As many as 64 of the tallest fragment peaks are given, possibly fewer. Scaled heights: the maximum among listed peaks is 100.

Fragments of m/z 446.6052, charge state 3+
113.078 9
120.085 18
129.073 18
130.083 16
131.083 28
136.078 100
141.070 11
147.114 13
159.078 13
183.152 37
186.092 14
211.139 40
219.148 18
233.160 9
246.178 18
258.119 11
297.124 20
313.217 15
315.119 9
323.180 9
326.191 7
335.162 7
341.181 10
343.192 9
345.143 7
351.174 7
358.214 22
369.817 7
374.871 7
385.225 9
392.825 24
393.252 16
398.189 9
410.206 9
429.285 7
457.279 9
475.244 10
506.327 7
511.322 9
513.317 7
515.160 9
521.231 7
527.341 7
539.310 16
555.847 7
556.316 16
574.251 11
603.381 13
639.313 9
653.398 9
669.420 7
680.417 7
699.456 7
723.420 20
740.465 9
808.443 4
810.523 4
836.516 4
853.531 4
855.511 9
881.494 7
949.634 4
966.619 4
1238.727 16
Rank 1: VGAGSLLAIGRAPR
Assignment confidence: 90%
Mods: none
Chemical formula: C58H104N20O16
Matched intensity: 10%
Species: Corynebacterium glutamicum
Stretches of unproven order: G2-A3, G4-S5, I9-R14
Explained peaks: [(669.42, "y6"), (740.47, "y7"), (853.53, "y8"), (966.62, "y9"), (555.85, "y11^2+"), (1238.73, "y13"), (539.31, "y5-17"), (723.42, "y7-17"), (836.52, "y8-17")]

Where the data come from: The sample analysed here came from Corynebacterium glutamicum ATCC 13032. Sample details: strain: ATCC 13032; genotype: wild type; material: cells; medium: glucose minimal medium; time: late exponential phase; treatment: regular iron; dose: 36 µM iron. enzyme=trypsin. MS/MS acquired on TripleTOF 6600.